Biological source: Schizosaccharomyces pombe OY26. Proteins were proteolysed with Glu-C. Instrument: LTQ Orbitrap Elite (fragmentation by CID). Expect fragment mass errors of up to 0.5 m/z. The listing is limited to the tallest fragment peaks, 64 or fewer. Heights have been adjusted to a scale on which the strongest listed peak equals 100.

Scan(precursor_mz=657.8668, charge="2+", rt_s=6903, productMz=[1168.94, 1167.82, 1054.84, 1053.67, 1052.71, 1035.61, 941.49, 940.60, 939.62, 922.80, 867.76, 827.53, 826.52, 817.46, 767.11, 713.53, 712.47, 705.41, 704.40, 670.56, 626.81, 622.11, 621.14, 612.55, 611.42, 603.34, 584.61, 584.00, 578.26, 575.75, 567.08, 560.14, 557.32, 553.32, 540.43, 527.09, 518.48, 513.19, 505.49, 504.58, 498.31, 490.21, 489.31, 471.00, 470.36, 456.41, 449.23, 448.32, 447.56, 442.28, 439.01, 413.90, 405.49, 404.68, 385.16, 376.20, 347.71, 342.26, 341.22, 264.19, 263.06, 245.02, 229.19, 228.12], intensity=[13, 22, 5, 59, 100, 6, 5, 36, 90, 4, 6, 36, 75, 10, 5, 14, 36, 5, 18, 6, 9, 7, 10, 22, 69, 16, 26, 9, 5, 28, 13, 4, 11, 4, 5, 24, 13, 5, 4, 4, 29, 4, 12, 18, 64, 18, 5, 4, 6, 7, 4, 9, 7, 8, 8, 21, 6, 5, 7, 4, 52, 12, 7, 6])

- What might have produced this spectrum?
  * RLDILTNLLDE (prob. 99%)

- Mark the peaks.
  263.06: y2, 376.20: y3, 489.31: y4, 603.34: y5, 704.40: y6, 817.46: y7, 385.16: b3, 498.31: b4, 611.42: b5, 712.47: b6, 826.52: b7, 413.90: b7^2+, 939.62: b8, 1052.71: b9, 527.09: b9^2+, 1167.82: b10, 584.61: b10^2+, 245.02: y2-H2O, 1035.61: b9-NH3, 470.36: a4 or b8^2+, 490.21: y4 iso1, 612.55: b5 iso1, 705.41: y6 iso1, 713.53: b6 iso1, 827.53: b7 iso1, 940.60: b8 iso1, 1053.67: b9 iso1, 1168.94: b10 iso1

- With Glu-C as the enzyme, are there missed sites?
  No, none.